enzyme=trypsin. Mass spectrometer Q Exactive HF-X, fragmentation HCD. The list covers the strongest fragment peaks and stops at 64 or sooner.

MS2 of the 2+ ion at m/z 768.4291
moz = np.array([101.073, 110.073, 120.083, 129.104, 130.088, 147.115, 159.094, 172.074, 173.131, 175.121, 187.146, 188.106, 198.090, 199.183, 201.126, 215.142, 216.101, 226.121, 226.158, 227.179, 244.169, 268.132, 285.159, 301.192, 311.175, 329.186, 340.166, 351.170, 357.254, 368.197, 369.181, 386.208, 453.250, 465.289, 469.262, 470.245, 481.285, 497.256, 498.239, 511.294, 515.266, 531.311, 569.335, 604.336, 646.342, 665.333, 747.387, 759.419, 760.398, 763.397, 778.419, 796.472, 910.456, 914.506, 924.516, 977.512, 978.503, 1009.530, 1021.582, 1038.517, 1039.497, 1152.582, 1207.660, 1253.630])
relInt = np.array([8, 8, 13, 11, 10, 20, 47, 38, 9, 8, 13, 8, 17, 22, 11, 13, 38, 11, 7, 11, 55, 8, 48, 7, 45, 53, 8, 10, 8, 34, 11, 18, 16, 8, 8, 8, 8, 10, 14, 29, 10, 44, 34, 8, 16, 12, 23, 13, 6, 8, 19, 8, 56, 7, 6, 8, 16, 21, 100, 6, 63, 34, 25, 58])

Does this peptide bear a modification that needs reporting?
No.

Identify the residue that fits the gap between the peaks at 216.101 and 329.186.
The separation is 113.085, consistent with leucine or isoleucine (L/I) at residue mass 113.084.

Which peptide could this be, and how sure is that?
QSIWPQNLPDIPK 90%

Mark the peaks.
101.073  a1
129.104  y1-18
130.088  y1-17
147.115  y1
159.094  imm. W
173.131  int(SI-28)
188.106  a2
198.090  b2-18
201.126  int(SI)
216.101  b2
226.121  int(PQ)
226.158  y2-18
244.169  y2
301.192  a3
311.175  b3-18
329.186  b3
340.166  int(PQN)
357.254  y3
453.250  int(PQNL)
497.256  b4-18
498.239  b4-17
511.294  y9(2+)
515.266  b4
569.335  y5
604.336  y10(2+)
665.333  int(PQNLPD)
759.419  p-18(2+)
796.472  y7
1021.582  y9
1207.660  y10
Further peaks fit a co-eluting peptide: NGLTIEYTNGLWR, charge 2, m/z 768.90; its peaks: b2 172.074, y1 175.121, b3 285.159, b4 386.208, y4 531.311, y8 1038.517